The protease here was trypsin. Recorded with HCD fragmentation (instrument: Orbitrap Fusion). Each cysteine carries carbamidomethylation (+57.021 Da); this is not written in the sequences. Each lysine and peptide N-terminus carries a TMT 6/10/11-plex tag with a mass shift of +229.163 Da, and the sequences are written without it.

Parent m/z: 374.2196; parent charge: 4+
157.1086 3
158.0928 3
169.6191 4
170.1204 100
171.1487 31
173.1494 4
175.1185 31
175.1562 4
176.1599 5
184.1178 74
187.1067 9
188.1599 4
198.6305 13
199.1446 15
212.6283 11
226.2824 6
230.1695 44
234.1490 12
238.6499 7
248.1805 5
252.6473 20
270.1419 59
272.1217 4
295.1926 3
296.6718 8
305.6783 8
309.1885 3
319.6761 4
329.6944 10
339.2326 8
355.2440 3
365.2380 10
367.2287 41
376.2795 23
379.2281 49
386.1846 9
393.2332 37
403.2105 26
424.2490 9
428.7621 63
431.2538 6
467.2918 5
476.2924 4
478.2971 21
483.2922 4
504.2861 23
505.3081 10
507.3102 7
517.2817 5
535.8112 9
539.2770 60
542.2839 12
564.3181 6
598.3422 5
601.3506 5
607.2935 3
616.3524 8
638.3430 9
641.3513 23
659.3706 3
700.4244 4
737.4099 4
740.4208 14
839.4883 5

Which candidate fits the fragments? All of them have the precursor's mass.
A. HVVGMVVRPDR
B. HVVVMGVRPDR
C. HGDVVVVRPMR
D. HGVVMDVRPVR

Which one? C, HGDVVVVRPMR.

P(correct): 99%
Fragment ions: b1 2+ (184.1178), y7 2+ (428.7621), b3 (539.2770), b3 2+ (270.1419), y6 2+ (379.2281), intact tag (230.1695), b1 (367.2287), int(VV-CO) (171.1487), y1 (175.1185), y3 (403.2105), y5-NH3 (641.3513), y8 2+ (478.2971), int(VV) (199.1446), y6-NH3 (740.4208), y4-NH3 (542.2839), b2 2+ (212.6283), y5 2+ (329.6944), y4 3+ (187.1067), b2 (424.2490), y9 2+ (535.8112), b4 (638.3430), y3-NH3 (386.1846), a1 (339.2326), y10 2+ (564.3181), y7-NH3 (839.4883), b4 2+ (319.6761), int(GDV) (272.1217), b5 (737.4099), y1-NH3 (158.0928), int(VVR) (355.2440), y1-H2O (157.1086)